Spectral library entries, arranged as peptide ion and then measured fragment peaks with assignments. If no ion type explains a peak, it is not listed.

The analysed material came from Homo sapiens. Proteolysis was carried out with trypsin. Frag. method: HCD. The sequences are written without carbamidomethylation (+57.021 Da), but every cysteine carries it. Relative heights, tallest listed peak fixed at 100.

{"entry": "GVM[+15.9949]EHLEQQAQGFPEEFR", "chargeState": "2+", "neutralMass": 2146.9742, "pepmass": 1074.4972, "ms2": [[110.071, 13, "Imm-H"], [129.102, 11, "a2+"], [157.098, 15, "b2+"], [175.119, 21, "y1+"], [223.155, 12, "internal-HL-CO"], [240.135, 10, "b3-CH4SO+"], [251.151, 12, "internal-HL"], [304.133, 13, "b3+"], [322.187, 38, "y2+"], [414.148, 11, "internal-M[+15.9949]EH"], [451.230, 25, "y3+"], [506.235, 35, "b5-CH4SO+"], [527.226, 6, "internal-M[+15.9949]EHL"], [542.238, 28, "a5+"], [570.233, 36, "b5+"], [619.323, 25, "b6-CH4SO+"], [655.326, 23, "a6+"], [660.303, 21, "y5-NH3+"], [677.326, 100, "y5+"], [683.321, 24, "b6+"], [748.368, 21, "b7-CH4SO+"], [812.368, 18, "b7+"], [824.402, 17, "y6+"], [858.418, 21, "y14++"], [881.418, 43, "y7+"], [940.431, 9, "b8+"], [1009.488, 22, "y8+"], [1042.496, 37, "precursor-CH4SO++"], [1065.492, 10, "precursor-H2O++"], [1080.512, 60, "y9+"], [1139.524, 14, "b10+"], [1191.565, 7, "y10-NH3+"], [1208.572, 41, "y10+"], [1267.581, 7, "b11+"], [1319.626, 13, "y11-NH3+"], [1336.627, 56, "y11+"], [1447.680, 13, "y12-H2O+"], [1465.669, 88, "y12+"], [1578.758, 41, "y13+"], [1579.752, 45, "y13+ 13C"], [1715.808, 22, "y14+"]]}
Confidence: 0.99

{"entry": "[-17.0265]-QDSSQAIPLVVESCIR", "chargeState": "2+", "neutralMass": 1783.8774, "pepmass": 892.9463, "ms2": [[101.071, 2, "Imm-Q"], [102.055, 3, "Imm-E"], [158.092, 2, "y1-NH3+"], [175.119, 12, "y1+"], [183.149, 6, "internal-IP-CO"], [198.087, 10, "internal-SQ-H2O"], [199.070, 2, "a2+"], [201.123, 7, "internal-VE-CO"], [211.143, 9, "internal-IP"], [216.098, 8, "internal-SQ"], [217.082, 2, "internal-ES"], [227.066, 2, "b2+"], [229.118, 5, "internal-VE"], [288.201, 2, "y2+"], [303.129, 2, "internal-SSQ"], [310.212, 6, "internal-PLV"], [314.097, 15, "b3+"], [373.134, 2, "a4+"], [383.119, 14, "b4-H2O+"], [401.127, 11, "b4+"], [418.155, 8, "internal-DSSQ"], [511.176, 18, "b5-H2O+"], [529.187, 26, "b5+"], [535.265, 10, "y4+"], [582.212, 5, "b6-H2O+"], [600.224, 52, "b6+"], [664.307, 6, "y5+"], [763.376, 13, "y6+"], [862.445, 5, "y7+"], [1054.565, 2, "y9-H2O+"], [1055.552, 2, "y9-NH3+"], [1072.580, 100, "y9+"], [1256.700, 2, "y11+"]]}
Confidence: 0.99

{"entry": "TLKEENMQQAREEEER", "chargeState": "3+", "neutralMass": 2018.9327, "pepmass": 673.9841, "ms2": [[101.071, 7, "Imm-Q"], [102.056, 3, "Imm-E"], [175.119, 17, "y1+"], [187.144, 95, "a2+"], [215.139, 17, "b2+"], [242.186, 2, "internal-LK"], [304.161, 27, "y2+"], [343.233, 3, "b3+"], [433.203, 2, "y3+"], [472.278, 9, "b4+"], [523.744, 2, "y8++"], [587.772, 7, "y9++"], [602.608, 68, "y14+++"], [640.303, 14, "y15+++"], [653.293, 7, "y10++"], [667.979, 9, "precursor-H2O+++"], [668.304, 13, "precursor-NH3+++"], [710.316, 18, "y11++"], [765.829, 2, "y12-H2O++"], [766.330, 3, "y12-NH3++"], [774.839, 43, "y12++"], [839.359, 100, "y13++"], [894.890, 8, "y14-NH3++"], [903.408, 86, "y14++"]]}
Confidence: 0.99

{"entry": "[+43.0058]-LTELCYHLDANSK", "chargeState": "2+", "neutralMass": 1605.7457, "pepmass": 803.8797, "ms2": [[129.102, 85, "a1+"], [130.086, 10, "y1-NH3+"], [136.076, 33, "Imm-Y"], [147.113, 46, "y1+"], [157.098, 55, "b1+"], [213.089, 11, "internal-TE-H2O"], [231.098, 13, "internal-TE"], [234.146, 19, "y2+"], [240.135, 34, "b2-H2O+"], [258.145, 38, "b2+"], [344.184, 8, "internal-TEL"], [348.189, 14, "y3+"], [369.179, 66, "b3-H2O+"], [387.188, 51, "b3+"], [419.225, 39, "y4+"], [500.271, 47, "b4+"], [534.252, 20, "y5+"], [554.253, 13, "y9++"], [610.792, 17, "y10++"], [647.333, 49, "y6+"], [660.313, 10, "b5+"], [675.305, 10, "y11++"], [717.328, 14, "y12-NH3++"], [725.836, 100, "y12++"], [784.394, 55, "y7+"], [794.874, 17, "precursor-H2O++"], [795.369, 86, "precursor-NH3++"], [947.458, 54, "y8+"], [960.421, 12, "b7+"], [1107.492, 99, "y9+"], [1220.568, 18, "y10+"], [1221.575, 19, "y10+ 13C"], [1349.627, 16, "y11+"]]}
Confidence: 0.99